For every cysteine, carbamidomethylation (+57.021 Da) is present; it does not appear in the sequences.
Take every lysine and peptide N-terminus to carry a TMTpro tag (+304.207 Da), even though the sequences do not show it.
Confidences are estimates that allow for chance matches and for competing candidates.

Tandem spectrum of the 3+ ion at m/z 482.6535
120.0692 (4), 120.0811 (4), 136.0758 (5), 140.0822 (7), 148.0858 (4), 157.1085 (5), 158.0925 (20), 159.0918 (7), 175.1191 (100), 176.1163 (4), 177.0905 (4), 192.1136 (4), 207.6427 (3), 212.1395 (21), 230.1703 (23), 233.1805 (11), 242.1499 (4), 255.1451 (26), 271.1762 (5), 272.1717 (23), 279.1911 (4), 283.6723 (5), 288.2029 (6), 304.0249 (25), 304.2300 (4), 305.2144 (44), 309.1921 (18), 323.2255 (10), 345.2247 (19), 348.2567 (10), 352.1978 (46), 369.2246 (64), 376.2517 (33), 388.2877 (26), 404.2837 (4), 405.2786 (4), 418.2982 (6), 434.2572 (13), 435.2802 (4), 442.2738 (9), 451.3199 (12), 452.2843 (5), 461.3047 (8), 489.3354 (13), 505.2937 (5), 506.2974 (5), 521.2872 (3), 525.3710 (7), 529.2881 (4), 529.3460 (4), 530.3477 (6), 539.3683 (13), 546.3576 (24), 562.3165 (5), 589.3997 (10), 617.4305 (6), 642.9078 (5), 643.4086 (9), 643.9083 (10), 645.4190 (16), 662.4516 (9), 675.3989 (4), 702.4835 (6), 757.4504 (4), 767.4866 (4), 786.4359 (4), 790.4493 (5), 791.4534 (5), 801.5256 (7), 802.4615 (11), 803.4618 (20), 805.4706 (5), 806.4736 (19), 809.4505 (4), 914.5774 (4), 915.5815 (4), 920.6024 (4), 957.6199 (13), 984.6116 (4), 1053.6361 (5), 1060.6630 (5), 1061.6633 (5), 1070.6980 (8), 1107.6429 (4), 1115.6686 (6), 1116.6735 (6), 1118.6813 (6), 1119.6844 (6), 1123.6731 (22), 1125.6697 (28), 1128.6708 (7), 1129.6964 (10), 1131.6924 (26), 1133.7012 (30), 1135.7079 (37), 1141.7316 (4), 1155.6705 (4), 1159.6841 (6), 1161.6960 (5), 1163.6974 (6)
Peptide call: AIGVKPPR - 99%
Elemental formula: C54[13C]14H118N14[15N]4O15; Calculated monoisotopic mass: 1444.9375 Da; Precursor mass error: +0.8 ppm; Bonds covered: 7 of 7; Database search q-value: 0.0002; Organism: Rattus norvegicus
Peak labels:
157.1085,y1-H2O
158.0925,y1-NH3
175.1191,y1
255.1451,y2-NH3
272.1717,y2
305.2144,intact tag
348.2567,a1
352.1978,y3-NH3
369.2246,y3
376.2517,b1
489.3354,b2
539.3683,b5(2+)
546.3576,b3
589.3997,internal GVK
702.4835,internal IGVK
801.5256,y4
957.6199,y6
1070.6980,y7

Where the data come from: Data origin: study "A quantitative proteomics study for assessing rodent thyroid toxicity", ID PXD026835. Taxon: Rattus norvegicus. Sample conditions: strain: Wistar (RjHan:WI), male; material: liver; fraction: 1. Digestion was done with trypsin. Which instrument and fragmentation? Q Exactive HF and HCD.